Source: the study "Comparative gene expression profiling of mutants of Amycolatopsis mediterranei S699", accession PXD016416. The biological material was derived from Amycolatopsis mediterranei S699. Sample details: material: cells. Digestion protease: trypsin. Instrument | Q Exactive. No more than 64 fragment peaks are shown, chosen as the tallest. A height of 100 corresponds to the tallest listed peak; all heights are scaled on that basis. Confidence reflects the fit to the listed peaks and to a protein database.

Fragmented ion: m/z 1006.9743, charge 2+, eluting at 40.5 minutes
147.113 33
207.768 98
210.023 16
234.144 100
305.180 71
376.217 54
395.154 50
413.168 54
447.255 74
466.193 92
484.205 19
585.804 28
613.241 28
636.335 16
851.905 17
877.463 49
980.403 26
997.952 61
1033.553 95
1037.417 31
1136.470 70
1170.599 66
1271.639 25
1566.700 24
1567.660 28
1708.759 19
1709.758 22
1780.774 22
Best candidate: [Gln->pyro-Glu]-QAETAEETHGVTLTDAAASK
Probability correct: 99%
Mods: cyclisation to pyroglutamate on the N-terminus | Monoisotopic mass: 2011.9334 Da | Error: +0.3 ppm | Intensity explained: 86% | Bonds covered: 13 of 19 | Protein's organism: Amycolatopsis mediterranei | Observed mass: 2011.934 Da | Residues the ladder does not order: Q1-T4, T12-D15
Peak identities: 147.113: y(1), 234.144: y(2), 305.180: y(3), 376.217: y(4), 395.154: b(4)-18, 413.168: b(4), 447.255: y(5), 466.193: b(5)-18, 484.205: b(5), 585.804: y(12)^2+, 613.241: b(6), 636.335: y(13)^2+, 877.463: y(9), 980.403: b(9), 997.952: prec-18^2+, 1033.553: y(11), 1037.417: b(10), 1136.470: b(11), 1170.599: y(12), 1271.639: y(13), 1566.700: b(15), 1708.759: b(17), 1709.758: b(17) isotope